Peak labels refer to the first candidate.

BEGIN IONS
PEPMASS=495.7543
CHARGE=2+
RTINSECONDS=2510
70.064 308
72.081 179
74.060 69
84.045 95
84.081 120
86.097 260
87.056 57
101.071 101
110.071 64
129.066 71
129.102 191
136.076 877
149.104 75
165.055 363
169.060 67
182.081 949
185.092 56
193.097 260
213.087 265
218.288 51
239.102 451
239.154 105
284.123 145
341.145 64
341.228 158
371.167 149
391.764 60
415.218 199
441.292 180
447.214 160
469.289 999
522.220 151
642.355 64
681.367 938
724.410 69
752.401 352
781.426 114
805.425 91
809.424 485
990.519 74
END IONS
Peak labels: 182.081: y1, 239.102: y2, 522.220: y5, 341.228: b3, 469.289: b4, 681.367: b6, 752.401: b7, 809.424: b8, 441.292: a4, 724.410: a7, 781.426: a8, 129.066: internal-AG, 185.092: internal-PD-CO, 213.087: internal-PD, 284.123: internal-PDA, 341.145: internal-QPD, 70.064: immonium P, 84.045: immonium Q-NH3, 86.097: immonium L/I, 101.071: immonium Q, 136.076: immonium Y
Best candidate: RAIQPDAGY
Match probability: 99%
Mods: none; Chemical formula: C43H67N13O14; Monoisotopic mass: 989.4930 Da; Mass error: +1.0 ppm; Explained intensity: 75%; Backbone bonds with an ion: 5 of 8; Species: Homo sapiens

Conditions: Source species: Homo sapiens. Conditions of this sample: extract: MHC class I immunoprecipitated peptides. The peptides were not produced by a protease digestion step. Acquisition instrument: orbitrap.